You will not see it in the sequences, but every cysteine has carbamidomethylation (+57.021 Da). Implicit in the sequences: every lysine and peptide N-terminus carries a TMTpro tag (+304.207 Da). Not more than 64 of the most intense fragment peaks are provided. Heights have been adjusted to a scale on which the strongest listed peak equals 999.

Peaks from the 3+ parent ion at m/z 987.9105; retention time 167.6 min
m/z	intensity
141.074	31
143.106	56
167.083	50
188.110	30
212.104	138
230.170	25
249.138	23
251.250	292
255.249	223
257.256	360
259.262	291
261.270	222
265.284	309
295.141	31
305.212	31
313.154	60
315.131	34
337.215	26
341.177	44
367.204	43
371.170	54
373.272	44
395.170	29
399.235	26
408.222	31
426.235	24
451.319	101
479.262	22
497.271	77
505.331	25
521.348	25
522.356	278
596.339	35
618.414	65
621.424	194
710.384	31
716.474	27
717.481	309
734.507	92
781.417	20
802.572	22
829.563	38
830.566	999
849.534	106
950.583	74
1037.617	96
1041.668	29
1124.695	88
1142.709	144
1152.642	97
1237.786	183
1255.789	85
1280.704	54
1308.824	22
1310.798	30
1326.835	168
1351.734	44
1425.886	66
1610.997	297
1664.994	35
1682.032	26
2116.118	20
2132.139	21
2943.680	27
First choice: SLLVIPNTLAVNAAQDSTDLVAK (prob. 99%)
PTMs: only the fixed ones | Molecular formula: C119[13C]14H227N29[15N]4O41 | Intensity explained: 61% | Source protein: T-complex protein 1 subunit alpha (TCP1, P18279) | Species: Cricetulus griseus
Fragment assignments: [(212.104, "internal-PN"), (305.212, "whole tag"), (315.131, "internal-AQD"), (426.235, "internal-IPNT"), (451.319, "y1+"), (497.271, "internal-PNTLA"), (505.331, "b2+"), (522.356, "y2+"), (596.339, "internal-PNTLAV"), (618.414, "b3+"), (621.424, "y3+"), (717.481, "b4+"), (734.507, "y4+"), (802.572, "a5+"), (830.566, "b5+"), (849.534, "y5+"), (950.583, "y6+"), (1037.617, "y7+"), (1041.668, "b7+"), (1124.695, "b8-H2O+"), (1142.709, "b8+"), (1152.642, "y8+"), (1237.786, "b9-H2O+"), (1255.789, "b9+"), (1280.704, "y9+"), (1308.824, "b10-H2O+"), (1326.835, "b10+"), (1351.734, "y10+"), (1425.886, "b11+"), (1610.997, "b13+"), (1664.994, "b14-NH3+"), (1682.032, "b14+"), (2132.139, "y18+")]

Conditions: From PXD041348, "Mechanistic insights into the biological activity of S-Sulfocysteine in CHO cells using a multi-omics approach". The sample was taken from Cricetulus griseus. Sample conditions: run type: fraction series; strain: CHO-K1 GS; material: cells; extract: tryptic peptides, high pH reversed-phase fraction; fraction: fraction 4. The protease used was trypsin. Tandem mass spectra were obtained on timsTOF Pro.